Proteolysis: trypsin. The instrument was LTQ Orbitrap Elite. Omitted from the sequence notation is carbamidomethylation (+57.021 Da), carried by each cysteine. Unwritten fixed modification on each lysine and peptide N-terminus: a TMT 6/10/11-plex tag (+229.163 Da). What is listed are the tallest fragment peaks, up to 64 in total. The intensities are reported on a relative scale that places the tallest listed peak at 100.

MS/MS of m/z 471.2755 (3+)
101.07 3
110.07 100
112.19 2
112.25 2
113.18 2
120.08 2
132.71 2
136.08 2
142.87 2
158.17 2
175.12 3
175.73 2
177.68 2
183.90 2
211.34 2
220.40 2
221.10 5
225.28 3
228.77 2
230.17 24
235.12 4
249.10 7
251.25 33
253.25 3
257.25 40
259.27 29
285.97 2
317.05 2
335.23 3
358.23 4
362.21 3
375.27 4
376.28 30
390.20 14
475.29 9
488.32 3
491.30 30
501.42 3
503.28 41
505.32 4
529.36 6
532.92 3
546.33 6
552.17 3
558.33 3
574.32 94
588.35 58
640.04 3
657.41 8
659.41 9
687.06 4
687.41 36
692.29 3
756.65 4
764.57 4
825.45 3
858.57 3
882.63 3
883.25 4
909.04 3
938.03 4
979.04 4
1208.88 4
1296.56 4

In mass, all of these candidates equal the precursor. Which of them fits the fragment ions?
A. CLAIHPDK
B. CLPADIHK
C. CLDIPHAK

Option: A; peptide: CLAIHPDK. Match counts for b and y ions: 7 for A, 3 for B and 3 for C.

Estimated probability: 99%
Assigned peaks:
imm(H): 110.07
intact tag: 230.17
int HP: 235.12
a1+: 362.21
y1+: 376.28
b1+: 390.20
a2+: 475.29
y2+: 491.30
b2+: 503.28
a3+: 546.33
b3+: 574.32
y3+: 588.35
a4+: 659.41
b4+: 687.41